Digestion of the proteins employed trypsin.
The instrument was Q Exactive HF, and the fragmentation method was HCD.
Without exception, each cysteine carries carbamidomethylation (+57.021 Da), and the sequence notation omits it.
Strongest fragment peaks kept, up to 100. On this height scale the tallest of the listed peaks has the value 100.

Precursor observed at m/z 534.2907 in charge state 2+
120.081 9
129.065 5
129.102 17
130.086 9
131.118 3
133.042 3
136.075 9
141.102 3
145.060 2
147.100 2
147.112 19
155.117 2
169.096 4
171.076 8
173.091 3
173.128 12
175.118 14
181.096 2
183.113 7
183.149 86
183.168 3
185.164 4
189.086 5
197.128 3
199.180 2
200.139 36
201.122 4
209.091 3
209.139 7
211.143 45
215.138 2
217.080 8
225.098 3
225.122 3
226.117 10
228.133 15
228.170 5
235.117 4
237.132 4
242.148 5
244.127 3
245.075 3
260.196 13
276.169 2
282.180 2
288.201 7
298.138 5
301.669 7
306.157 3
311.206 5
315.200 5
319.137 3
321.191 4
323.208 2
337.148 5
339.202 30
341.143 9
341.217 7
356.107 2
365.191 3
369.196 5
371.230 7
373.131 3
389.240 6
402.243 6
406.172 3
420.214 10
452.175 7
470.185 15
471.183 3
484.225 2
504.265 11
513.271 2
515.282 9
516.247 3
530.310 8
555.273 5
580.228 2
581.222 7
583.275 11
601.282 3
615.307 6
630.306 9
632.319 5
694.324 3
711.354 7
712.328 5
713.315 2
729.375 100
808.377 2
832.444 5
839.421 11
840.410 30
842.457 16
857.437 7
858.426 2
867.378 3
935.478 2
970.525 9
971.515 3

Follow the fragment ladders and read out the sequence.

Taking the precursor at m/z 534.2907 with its charge of 2+, we get a neutral mass of 1066.567 Da.

The y ladder begins at 19.018 (water plus a proton) and is read from the C-terminus:
y1 147.112: +128.094 = K
y2 260.196: +113.084 = L/I
y3 389.240: +129.044 = E
y4 504.265: +115.025 = D
y5 632.319: +128.054 = Q
y6 729.375: +97.056 = P
y7 857.437: +128.062 = Q
y8 970.525: +113.088 = L/I
Between the last y ion and the whole peptide (MH+): 97.05 = P

In the b series, reading runs from the N-terminus and begins at a proton (1.007):
b2 211.143: +210.136 = possibly L/I + P (order not shown)
b3 339.202: +128.059 = Q
b 808.377: +469.175 = an unread stretch
Subtract the last b ion from the whole peptide (MH+, less water): 241.19 = possibly K + L/I (order not shown)

The peptide in the match is PLQPQDELK, at 1066.566 Da by calculation. Caveat: nothing in these steps tells L from I.

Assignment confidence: 99%
Ions assigned: {"129.102": "y1-H2O", "130.086": "y1-NH3", "147.112": "y1", "183.149": "a2", "211.143": "b2", "217.080": "int. DE-CO", "226.117": "int. QP", "242.148": "int. LQ", "245.075": "int. DE", "260.196": "y2", "311.206": "a3", "321.191": "b3-H2O", "339.202": "b3", "341.143": "int. PQD", "365.191": "y6²⁺", "371.230": "y3-H2O", "389.240": "y3", "420.214": "y7-H2O²⁺", "470.185": "int. PQDE", "504.265": "y4", "632.319": "y5", "729.375": "y6", "808.377": "b7", "839.421": "y7-H2O", "840.410": "y7-NH3", "857.437": "y7", "970.525": "y8"}